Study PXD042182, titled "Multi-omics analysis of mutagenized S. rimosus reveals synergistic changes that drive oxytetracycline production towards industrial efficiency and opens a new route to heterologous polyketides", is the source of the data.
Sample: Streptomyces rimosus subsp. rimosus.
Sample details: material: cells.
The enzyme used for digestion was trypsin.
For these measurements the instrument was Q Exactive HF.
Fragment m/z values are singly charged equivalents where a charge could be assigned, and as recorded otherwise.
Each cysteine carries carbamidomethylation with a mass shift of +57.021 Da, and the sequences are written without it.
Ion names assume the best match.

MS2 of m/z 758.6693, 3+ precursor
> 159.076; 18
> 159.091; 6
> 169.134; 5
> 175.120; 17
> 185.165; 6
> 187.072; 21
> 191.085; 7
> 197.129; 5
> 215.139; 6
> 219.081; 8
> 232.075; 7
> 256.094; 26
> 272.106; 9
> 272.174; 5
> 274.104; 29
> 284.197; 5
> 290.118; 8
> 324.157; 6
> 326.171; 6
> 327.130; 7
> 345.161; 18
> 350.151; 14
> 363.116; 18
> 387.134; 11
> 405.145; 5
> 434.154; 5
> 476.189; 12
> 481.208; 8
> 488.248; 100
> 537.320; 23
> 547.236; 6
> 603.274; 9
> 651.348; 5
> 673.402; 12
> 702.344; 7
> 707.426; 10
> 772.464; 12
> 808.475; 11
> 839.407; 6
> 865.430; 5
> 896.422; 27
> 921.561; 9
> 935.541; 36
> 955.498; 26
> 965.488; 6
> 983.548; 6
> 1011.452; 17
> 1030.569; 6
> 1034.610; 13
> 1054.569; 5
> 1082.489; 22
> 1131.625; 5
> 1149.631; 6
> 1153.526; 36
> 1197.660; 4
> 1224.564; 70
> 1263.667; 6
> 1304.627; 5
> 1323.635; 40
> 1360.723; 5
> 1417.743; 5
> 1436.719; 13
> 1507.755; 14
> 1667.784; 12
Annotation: 175.120 -> y1, 488.248 -> y4, 603.274 -> y5, 702.344 -> y6, 839.407 -> y7, 896.422 -> y8, 1011.452 -> y9, 1082.489 -> y10, 1153.526 -> y11, 1224.564 -> y12, 1323.635 -> y13, 1436.719 -> y14, 1507.755 -> y15, 1667.784 -> y16, 187.072 -> b2, 274.104 -> b3, 405.145 -> b4, 256.094 -> b3-H2O, 387.134 -> b4-H2O, 159.076 -> a2, 191.085 -> int SM-CO, 219.081 -> int SM, 232.075 -> int CA, 272.106 -> int ASM-H2O, 284.197 -> int ALV, 290.118 -> int ASM, 345.161 -> int CAL, 363.116 -> int AMC, 434.154 -> int AMCA
Best match: DASMAMCALVAAADGHVDPSER
Confidence: 99%
Theoretical neutral mass: 2272.9875 Da | Error: -0.6 ppm | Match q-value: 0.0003 | Observed mass: 2272.986 Da